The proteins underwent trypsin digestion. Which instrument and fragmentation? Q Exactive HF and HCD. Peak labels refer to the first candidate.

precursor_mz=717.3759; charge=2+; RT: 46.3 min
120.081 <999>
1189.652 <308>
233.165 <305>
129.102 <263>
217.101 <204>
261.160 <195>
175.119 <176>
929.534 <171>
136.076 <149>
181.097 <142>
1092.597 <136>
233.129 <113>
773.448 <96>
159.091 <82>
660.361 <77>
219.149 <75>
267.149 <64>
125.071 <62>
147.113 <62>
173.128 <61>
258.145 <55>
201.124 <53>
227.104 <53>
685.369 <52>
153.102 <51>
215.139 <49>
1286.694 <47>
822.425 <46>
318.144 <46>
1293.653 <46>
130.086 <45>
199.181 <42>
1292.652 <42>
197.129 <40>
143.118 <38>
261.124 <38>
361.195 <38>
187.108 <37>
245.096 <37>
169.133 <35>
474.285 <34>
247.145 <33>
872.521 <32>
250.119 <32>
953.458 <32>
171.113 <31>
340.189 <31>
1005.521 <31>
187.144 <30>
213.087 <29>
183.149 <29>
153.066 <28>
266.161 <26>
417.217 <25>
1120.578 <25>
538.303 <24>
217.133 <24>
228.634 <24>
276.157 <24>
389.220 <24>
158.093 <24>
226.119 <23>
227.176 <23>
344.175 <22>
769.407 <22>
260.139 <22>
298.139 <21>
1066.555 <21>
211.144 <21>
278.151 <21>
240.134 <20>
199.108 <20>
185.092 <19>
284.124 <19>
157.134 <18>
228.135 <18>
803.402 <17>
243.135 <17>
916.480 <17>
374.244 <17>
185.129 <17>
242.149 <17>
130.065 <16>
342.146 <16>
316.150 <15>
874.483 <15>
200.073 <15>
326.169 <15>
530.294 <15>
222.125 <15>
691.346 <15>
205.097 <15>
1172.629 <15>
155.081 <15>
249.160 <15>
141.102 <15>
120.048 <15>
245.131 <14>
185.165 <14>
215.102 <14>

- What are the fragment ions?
  a1 120.048
Y immonium 136.076
y1-NH3 158.093
W immonium 159.091
y1 175.119
b2-CH4SO 181.097
a2 217.101
b2 245.096
b3-CH4SO 278.151
int. PYG 318.144
b3 342.146
y2-NH3 344.175
y2 361.195
y3 474.285
int. PYGVL 530.294
y4 660.361
precursor-CH4SO++ 685.369
y5 773.448
y6 872.521
y7 929.534
y8 1092.597
y9-NH3 1172.629
y9 1189.652
y10 1286.694

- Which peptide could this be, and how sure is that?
  #1 M[Oxidation]PPYGVLWLWR (confidence 99%)